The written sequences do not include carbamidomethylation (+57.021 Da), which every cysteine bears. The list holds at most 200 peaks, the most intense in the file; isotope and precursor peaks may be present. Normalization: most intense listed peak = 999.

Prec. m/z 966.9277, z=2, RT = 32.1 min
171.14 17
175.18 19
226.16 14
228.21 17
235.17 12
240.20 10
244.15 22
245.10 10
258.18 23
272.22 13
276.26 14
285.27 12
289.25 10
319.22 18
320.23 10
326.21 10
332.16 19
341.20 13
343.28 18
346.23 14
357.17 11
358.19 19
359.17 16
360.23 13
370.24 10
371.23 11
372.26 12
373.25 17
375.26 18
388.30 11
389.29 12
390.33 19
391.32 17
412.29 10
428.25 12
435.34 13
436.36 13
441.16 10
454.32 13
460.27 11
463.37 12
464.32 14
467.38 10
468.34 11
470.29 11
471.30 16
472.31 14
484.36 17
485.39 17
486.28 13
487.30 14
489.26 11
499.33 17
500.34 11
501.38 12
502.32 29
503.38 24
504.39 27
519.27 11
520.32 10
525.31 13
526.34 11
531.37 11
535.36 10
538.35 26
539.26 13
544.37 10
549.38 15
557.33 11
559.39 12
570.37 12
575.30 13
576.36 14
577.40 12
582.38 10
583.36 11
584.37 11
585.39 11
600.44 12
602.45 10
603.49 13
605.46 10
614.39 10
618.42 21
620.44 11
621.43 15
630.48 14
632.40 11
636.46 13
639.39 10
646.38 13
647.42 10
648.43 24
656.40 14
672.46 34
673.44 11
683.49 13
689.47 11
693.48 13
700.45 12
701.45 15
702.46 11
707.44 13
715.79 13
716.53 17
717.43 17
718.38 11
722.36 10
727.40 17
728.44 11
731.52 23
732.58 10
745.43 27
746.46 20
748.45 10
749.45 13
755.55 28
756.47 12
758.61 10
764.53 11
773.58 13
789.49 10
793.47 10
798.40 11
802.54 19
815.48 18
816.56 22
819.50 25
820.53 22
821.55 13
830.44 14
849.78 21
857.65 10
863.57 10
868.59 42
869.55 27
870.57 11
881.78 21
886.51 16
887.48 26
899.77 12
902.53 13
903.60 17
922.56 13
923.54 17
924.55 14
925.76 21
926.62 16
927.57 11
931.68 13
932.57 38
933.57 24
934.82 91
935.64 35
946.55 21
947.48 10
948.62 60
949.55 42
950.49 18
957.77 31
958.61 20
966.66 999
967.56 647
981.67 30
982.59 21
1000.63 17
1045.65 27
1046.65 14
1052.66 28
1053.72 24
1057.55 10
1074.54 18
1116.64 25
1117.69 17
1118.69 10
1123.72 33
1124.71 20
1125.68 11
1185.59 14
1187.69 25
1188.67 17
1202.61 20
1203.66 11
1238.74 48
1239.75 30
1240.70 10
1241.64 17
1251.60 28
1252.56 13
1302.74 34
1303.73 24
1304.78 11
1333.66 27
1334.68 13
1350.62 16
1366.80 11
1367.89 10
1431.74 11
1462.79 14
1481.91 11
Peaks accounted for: y2 (276.26), y3 (375.26), y4 (538.35), y5 (701.45), y6 (815.48), y7 (946.55), y8 (1074.54), y9 (1202.61), y10 (1333.66), b2 (228.21), b3 (343.28), b4 (471.30), b3-NH3 (326.21), prec-H2O++ (957.77), y7 M+1 (947.48), y9 M+1 (1203.66), y10 M+1 (1334.68)
Possible identities:
1) INDQEMQQMNYYVEK	fairly confident
Modifications: none; Bond coverage: 12 of 14; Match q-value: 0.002; Observed mass: 1931.841 Da

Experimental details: Recorded for this sample: organism: enrichment culture (Acetobacterium wieringae and Comamonas sp.); material: cells; medium: H2/bicarbonate minimal medium; treatment: isoprene; time: 10 days. Enzyme used for proteolysis: trypsin. Which instrument and fragmentation? Orbitrap Fusion Lumos and HCD. Fragment tolerance: 0.5 m/z.